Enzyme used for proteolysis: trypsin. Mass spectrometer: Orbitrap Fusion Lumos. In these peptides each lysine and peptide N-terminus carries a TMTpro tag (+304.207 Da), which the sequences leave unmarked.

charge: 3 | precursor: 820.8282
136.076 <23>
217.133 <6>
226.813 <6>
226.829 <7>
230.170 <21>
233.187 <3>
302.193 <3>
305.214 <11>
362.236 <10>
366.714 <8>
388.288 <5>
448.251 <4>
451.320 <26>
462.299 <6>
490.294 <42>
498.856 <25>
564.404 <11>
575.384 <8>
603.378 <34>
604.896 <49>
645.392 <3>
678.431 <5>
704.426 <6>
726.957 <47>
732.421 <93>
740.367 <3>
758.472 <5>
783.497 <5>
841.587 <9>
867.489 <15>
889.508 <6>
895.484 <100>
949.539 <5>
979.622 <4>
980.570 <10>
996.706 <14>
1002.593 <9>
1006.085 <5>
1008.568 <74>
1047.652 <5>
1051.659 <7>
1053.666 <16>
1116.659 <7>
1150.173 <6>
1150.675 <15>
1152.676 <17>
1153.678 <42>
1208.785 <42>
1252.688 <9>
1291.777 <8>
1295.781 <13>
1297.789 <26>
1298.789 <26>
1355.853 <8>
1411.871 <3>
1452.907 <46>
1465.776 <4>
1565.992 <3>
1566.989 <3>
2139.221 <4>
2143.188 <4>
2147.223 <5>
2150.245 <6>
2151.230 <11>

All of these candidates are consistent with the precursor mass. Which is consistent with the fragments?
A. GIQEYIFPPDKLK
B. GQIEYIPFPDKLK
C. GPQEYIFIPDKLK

Best fit: B

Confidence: 99%
Fragment assignments:
- 136.08: imm(Y)
- 305.21: intact tag
- 362.24: b1
- 451.32: y1
- 462.30: a2
- 490.29: b2
- 498.86: y3 2+
- 564.40: y2
- 575.38: a3
- 603.38: b3
- 604.90: y5 2+
- 645.39: internal PDK
- 678.43: y6 2+
- 704.43: a4
- 726.96: y7 2+
- 732.42: b4
- 758.47: internal PDKL
- 783.50: y8 2+
- 867.49: a5
- 889.51: internal PFPDK
- 895.48: b5
- 980.57: a6
- 996.71: y3
- 1002.59: internal PFPDKL
- 1008.57: b6
- 1208.79: y5
- 1252.69: b8
- 1355.85: y6
- 1452.91: y7
- 1565.99: y8
- 1566.99: y8 isotope